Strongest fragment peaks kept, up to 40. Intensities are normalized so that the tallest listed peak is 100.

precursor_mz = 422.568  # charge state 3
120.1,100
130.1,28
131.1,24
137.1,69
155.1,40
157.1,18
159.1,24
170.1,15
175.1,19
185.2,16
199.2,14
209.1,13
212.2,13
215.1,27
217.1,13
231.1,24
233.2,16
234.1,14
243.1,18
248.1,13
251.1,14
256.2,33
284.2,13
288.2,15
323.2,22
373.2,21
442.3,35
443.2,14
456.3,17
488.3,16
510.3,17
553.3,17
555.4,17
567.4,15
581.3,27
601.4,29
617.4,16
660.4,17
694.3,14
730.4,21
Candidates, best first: no peptide assigned

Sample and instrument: The sample under study is from Homo sapiens. Spectra from Orbitrap Fusion. The fragment scans are low resolution (about ±0.5 m/z).